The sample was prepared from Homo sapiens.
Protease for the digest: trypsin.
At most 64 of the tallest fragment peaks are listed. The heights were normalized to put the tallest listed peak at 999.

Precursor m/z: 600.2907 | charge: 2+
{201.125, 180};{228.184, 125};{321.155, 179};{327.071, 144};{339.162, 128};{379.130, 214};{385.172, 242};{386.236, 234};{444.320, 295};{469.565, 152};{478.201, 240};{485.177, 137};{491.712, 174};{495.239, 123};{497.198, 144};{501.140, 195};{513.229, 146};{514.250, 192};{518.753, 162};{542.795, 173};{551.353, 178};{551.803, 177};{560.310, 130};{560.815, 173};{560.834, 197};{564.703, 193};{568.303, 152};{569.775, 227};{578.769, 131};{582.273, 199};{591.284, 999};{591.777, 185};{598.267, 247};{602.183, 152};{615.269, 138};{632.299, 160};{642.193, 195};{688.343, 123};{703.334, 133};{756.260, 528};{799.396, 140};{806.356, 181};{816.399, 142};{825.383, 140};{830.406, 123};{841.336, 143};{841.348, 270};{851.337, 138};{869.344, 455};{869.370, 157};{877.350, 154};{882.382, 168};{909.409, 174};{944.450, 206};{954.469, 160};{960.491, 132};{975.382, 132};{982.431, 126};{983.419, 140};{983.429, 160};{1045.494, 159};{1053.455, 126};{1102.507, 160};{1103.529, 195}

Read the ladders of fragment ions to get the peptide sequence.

In neutral form, the 2+ precursor at m/z 600.2907 has a mass of 1198.567 Da.

Starting from water plus a proton (19.018), the y series reads from the C-terminus:
y 444.320: +425.302 = an open gap
y 944.450: +500.130 = an open gap
y 1045.494: +101.044 = T
y 1102.507: +57.013 = G
MH+ minus the last y ion: 97.07 = P

b series | from N-terminus | start H+ (1.007):
b 385.172: +384.165 = an open gap
b 513.229: +128.057 = Q
b 756.260: +243.031 = Y(+79.97)
b 869.344: +113.084 = L/I
b 982.431: +113.087 = L/I
b 1053.455: +71.024 = A
Whole peptide (MH+, less water) minus the last b ion: 128.11 = K

Between the cleavages of b 385.172 and y 944.450, by the precursor mass: 129.04 = E

The matched peptide is PGTEQY[+79.9663]LLAK, calculated mass 1198.564 Da. The steps do not tell L from I, so the letters chosen there are not shown by the ladders.

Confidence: 99%
Peak assignments:
- y2-17, 201.13
- b4, 385.17
- y4, 444.32
- QY[+79.9663]L internal, 485.18
- EQY[+79.9663] internal, 501.14
- b5, 513.23
- y8-18^2, 514.25
- prec-18^2, 591.28
- prec-17^2, 591.78
- QY[+79.9663]LL internal, 598.27
- TEQY[+79.9663] internal, 602.18
- b6, 756.26
- a7, 841.35
- b7-18, 851.34
- b7, 869.34
- y7, 944.45
- b8, 982.43
- y8, 1045.49
- b9, 1053.46
- y9, 1102.51